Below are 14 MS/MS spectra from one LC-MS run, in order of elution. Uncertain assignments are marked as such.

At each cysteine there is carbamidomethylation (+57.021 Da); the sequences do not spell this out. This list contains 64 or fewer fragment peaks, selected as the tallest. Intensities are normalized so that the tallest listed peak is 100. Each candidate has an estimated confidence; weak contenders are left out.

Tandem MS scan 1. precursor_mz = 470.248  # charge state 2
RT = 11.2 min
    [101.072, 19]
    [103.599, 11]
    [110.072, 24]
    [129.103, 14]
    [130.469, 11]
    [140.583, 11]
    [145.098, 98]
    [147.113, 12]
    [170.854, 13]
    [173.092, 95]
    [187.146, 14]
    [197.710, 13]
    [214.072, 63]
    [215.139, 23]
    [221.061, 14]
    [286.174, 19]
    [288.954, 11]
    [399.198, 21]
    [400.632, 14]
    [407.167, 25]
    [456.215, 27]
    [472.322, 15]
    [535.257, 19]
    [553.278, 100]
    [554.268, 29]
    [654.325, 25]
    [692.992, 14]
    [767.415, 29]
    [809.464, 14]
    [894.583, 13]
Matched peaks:
147.113,y1
399.198,y3
456.215,y4
553.278,y5
654.325,y6
767.415,y7
173.092,b2
286.174,b3
129.103,y1-18
535.257,y5-18
145.098,a2
187.146,internal LT-28
215.139,internal LT
407.167,internal PGHD
110.072,H immonium
Hits:
- TALTPGHDK | confident

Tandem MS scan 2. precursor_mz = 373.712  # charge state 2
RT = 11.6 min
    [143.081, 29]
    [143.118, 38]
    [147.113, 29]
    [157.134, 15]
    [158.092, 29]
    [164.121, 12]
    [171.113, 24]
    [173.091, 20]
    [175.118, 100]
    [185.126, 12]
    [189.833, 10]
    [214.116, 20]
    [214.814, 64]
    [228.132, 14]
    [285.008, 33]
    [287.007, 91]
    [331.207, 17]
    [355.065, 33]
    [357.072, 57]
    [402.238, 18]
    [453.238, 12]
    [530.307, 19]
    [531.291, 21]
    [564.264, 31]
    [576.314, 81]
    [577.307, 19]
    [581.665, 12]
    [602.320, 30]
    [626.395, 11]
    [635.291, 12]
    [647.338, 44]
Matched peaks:
175.118,y1
331.207,y3
576.314,y6
647.338,y7
171.113,b2
228.132,b3
158.092,y1-17
143.118,a2
Hits:
- VAGSTVGR | fairly confident

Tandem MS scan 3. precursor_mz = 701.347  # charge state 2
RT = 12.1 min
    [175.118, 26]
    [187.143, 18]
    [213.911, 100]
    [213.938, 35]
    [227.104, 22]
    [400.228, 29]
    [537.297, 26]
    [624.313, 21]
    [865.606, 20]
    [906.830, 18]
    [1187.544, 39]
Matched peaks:
175.118,y1
400.228,y3
537.297,y4
624.313,y5
1187.544,y10
187.143,a2
Hits:
- ITPEEAHSHPQR | fairly confident

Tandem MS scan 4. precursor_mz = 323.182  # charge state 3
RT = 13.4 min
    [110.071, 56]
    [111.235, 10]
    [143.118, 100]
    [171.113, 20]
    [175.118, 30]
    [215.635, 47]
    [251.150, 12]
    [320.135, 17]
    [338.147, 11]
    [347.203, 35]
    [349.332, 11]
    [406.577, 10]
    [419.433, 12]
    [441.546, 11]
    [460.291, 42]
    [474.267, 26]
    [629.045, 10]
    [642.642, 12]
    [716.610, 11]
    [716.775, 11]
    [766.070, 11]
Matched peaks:
175.118,y1
347.203,y3
460.291,y4
171.113,b2
143.118,a2
251.150,internal HL
320.135,internal EAH-18
338.147,internal EAH
110.071,H immonium
Hits:
- AVEAHLATR | confident

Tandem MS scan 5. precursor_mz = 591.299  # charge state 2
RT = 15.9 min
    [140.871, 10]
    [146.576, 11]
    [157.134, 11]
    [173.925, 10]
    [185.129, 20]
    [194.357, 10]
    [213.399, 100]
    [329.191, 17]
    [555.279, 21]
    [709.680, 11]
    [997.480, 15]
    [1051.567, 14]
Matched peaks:
329.191,y3
555.279,y5
997.480,y10
185.129,b2
157.134,a2
Hits:
- IAAGAENPEPGR | fairly confident

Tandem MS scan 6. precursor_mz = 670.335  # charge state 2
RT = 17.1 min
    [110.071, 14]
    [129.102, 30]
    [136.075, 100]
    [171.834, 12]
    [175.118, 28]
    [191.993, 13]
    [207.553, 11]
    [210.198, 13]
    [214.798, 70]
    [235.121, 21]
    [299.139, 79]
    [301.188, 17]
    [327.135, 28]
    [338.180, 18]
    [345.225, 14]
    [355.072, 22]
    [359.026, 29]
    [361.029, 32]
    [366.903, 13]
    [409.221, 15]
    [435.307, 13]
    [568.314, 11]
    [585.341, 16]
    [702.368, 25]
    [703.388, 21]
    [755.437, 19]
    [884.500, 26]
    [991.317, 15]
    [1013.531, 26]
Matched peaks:
301.188,y3
585.341,y5
884.500,y8
1013.531,y9
327.135,b2
129.102,y1-18
568.314,y5-17
299.139,a2
136.075,Y immonium
Hits:
- YYEEAVRQPGK | fairly confident

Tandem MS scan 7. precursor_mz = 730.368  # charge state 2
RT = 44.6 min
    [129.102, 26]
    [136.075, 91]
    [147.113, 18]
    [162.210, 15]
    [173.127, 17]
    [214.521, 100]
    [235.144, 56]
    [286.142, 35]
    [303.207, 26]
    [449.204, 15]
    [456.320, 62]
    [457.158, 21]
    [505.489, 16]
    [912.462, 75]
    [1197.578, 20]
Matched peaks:
147.113,y1
456.320,y4
912.462,y8
1197.578,y11
129.102,y1-18
235.144,a2
286.142,internal DGL
457.158,internal PEDD
136.075,Y immonium
Hits:
- YVDGLPEDDPVLK | fairly confident

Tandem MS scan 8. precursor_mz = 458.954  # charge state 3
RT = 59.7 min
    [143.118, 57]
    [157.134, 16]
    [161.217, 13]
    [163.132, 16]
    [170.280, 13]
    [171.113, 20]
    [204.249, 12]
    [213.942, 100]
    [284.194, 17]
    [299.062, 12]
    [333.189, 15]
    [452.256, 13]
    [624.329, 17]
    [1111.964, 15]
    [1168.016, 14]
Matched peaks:
452.256,y4
171.113,b2
284.194,b3
143.118,a2
Hits:
- GLLLGIALTAPHAK | tentative

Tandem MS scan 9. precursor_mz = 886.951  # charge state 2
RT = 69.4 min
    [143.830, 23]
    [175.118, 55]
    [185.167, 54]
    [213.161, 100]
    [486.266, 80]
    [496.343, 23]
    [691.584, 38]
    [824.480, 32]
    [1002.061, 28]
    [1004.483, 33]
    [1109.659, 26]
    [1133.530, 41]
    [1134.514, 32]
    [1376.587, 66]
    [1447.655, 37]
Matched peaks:
175.118,y1
486.266,y4
1004.483,y8
1133.530,y9
1447.655,y12
213.161,b2
185.167,a2
Hits:
- VLLAGWEQFNEPVDR | fairly confident

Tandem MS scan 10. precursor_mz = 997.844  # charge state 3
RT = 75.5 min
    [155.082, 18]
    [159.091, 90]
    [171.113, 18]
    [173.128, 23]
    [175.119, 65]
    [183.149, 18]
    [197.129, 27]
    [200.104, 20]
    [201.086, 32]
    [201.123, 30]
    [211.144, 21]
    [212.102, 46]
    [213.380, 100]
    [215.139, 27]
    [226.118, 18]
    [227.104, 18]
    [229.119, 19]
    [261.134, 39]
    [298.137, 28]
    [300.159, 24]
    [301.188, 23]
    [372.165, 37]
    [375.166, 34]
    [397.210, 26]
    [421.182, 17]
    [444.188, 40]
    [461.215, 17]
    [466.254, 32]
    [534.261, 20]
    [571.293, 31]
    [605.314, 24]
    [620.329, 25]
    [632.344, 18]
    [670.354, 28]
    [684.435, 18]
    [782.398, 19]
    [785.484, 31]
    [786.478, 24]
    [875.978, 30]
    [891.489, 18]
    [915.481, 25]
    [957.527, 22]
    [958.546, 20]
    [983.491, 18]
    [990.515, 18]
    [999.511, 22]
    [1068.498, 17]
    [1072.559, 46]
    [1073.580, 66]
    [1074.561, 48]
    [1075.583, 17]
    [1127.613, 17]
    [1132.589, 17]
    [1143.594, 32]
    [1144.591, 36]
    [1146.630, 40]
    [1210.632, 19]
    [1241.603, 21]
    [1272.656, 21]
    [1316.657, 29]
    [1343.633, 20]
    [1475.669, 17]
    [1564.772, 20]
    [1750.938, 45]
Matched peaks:
620.329,y6
891.489,y9
1146.630,y12
1750.938,y18
875.978,y18^2
1210.632,y24^2
201.086,b2
444.188,b4
1241.603,b11
159.091,W immonium
Hits:
- AEWGQPNYPVVPGHEIAGVVTAVGSEVTK | fairly confident

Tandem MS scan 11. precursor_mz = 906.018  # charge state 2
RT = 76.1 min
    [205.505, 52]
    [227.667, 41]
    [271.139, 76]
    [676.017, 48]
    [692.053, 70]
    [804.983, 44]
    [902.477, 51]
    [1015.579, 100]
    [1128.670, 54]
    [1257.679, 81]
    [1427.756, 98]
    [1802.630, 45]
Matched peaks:
902.477,y8
1015.579,y9
1128.670,y10
271.139,b3
Hits:
- AAQLGIELLSLDDLLAR | fairly confident

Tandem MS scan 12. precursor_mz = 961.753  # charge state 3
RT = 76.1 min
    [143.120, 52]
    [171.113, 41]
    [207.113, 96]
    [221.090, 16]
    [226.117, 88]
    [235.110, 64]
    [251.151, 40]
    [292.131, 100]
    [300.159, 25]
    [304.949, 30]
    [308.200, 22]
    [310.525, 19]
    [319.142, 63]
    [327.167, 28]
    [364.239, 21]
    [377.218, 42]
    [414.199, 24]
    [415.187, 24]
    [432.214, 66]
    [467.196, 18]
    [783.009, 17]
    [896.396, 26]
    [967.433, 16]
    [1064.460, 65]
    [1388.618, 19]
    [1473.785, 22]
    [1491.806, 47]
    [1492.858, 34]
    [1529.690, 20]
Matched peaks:
319.142,y2
896.396,y7
967.433,y8
1064.460,y9
235.110,b2
292.131,b3
207.113,a2
300.159,internal GIE
415.187,internal PTDT
Hits:
- AYGIEVSDFEDEPVHMPAPTDTYHY | tentative

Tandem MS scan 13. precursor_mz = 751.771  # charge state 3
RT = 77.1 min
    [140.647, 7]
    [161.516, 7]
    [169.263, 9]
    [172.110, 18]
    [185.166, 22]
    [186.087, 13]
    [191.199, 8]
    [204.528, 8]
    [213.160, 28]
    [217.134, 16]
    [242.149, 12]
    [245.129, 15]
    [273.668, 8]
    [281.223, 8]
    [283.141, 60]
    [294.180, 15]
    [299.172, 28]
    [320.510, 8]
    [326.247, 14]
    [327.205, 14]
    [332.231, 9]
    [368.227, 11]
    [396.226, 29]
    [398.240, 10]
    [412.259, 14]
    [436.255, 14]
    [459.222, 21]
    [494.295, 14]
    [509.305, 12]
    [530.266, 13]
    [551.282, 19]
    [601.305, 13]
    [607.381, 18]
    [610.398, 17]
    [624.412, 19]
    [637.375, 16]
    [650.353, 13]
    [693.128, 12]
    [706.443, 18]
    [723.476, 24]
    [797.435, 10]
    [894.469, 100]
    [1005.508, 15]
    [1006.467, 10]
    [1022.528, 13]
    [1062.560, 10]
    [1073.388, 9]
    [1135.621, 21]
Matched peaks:
294.180,y2
436.255,y4
551.282,y5
650.353,y6
797.435,y7
894.469,y8
1022.528,y9
1135.621,y10
213.160,b2
326.247,b3
624.412,b6
723.476,b7
1005.508,y9-17
494.295,b5-17
607.381,b6-17
706.443,b7-17
185.166,a2
186.087,internal AN
217.134,internal PF-28
242.149,internal QI
245.129,internal PF
283.141,internal PGQ
299.172,internal LAN
327.205,internal NLV
396.226,internal PGQI
398.240,internal ANLV
459.222,internal PFVD
509.305,internal PGQIL
Hits:
- VLLANLVPGQILQPFVDAAFK | confident

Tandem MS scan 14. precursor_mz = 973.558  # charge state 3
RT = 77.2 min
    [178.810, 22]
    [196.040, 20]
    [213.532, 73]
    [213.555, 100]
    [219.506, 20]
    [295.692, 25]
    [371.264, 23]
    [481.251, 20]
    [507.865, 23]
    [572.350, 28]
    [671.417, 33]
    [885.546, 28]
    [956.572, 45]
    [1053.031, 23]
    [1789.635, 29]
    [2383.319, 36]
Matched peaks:
572.350,y5
671.417,y6
885.546,y8
956.572,y9
Hits:
- VAGTGKPLLIVAEDVEGEALATLVVNAIR | tentative

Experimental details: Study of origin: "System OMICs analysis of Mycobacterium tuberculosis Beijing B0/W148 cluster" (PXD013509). Sample origin: Mycobacterium tuberculosis. The sample: material: cells; medium: Middlebrook 7H9 with OADC; extract: whole-cell lysate, in-gel trypsin digest. Protein digestion was performed with trypsin. MS/MS acquired on Q Exactive.